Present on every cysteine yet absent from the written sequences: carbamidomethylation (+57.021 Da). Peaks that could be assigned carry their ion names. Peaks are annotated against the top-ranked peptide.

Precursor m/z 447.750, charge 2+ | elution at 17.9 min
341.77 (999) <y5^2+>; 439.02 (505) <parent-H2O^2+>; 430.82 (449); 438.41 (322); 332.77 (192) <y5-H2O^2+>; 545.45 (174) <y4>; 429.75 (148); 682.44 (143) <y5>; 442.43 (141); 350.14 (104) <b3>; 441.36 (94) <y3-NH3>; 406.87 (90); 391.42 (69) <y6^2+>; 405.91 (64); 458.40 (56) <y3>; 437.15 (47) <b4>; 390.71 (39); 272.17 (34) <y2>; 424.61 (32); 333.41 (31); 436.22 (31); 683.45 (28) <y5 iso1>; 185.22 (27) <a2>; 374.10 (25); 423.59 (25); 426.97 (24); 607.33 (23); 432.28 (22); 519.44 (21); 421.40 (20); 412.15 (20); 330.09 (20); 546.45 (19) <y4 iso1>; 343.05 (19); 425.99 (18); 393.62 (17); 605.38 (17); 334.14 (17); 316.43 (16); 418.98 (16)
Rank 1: LVHSWPR (0.98)
Bond coverage: 5 of 6; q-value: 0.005; Neutral mass: 893.485 Da; Residues whose order the peaks leave open: P6-R7

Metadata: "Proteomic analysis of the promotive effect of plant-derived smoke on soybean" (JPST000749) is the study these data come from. The study uses proteomics to examine how plant-derived smoke promotes the growth of soybean. The sample: organism: Glycine max (soybean). The proteins were cleaved with trypsin. The data come from LTQ Orbitrap. MS2 resolution: low (0.5 m/z tolerance).